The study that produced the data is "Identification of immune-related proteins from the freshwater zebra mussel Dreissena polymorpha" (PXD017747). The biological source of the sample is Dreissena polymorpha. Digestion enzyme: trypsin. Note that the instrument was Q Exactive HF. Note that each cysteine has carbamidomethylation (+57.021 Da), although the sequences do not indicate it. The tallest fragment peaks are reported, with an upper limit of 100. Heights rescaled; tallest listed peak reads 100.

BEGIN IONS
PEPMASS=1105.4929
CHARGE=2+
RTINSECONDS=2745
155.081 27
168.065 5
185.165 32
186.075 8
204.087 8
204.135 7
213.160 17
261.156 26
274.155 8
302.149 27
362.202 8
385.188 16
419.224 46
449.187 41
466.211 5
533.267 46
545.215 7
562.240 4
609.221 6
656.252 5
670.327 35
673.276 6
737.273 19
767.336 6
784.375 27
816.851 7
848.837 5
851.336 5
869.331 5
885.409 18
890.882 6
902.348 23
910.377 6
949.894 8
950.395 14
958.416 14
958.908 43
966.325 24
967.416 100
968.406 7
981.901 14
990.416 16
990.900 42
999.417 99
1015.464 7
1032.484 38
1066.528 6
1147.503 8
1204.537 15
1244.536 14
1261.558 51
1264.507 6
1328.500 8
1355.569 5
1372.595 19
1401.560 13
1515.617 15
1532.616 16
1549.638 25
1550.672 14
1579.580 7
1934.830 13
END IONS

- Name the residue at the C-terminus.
  Lysine, written K.

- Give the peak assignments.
  y2 204.135; y3 261.156; y4 362.202; y5 419.224; y6 533.267; y7 670.327; y8 784.375; y9 885.409; y10 1032.484; y11 1147.503; y12 1204.537; y13 1261.558; y15 1549.638; y16²⁺ 848.837; y19²⁺ 999.417; b2 213.160; y8-NH3 767.336; y10-NH3 1015.464; y13-NH3 1244.536; y14-NH3 1372.595; y15-NH3 1532.616; y19-CH4SO²⁺ 967.416; y19-H2O²⁺ 990.416; y19-NH3²⁺ 990.900; a2 185.165; PG internal 155.081; PGF internal 302.149; PGFM(+15.99) internal 449.187; PGFM(+15.99)CQ internal 737.273

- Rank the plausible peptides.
  #1 VIPGFM(+15.99)CQGGDFTNHNGTGGK (prob. 0.99)

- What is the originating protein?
  Peptidyl-prolyl cis-trans isomerase (DPMN_035039, A0A9D4M9T1), residues 56 to 76 (not unique: other genes encoding it, 1).

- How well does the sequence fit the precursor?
  The m/z should be 1105.4913 in theory, so the error is +1.4 ppm.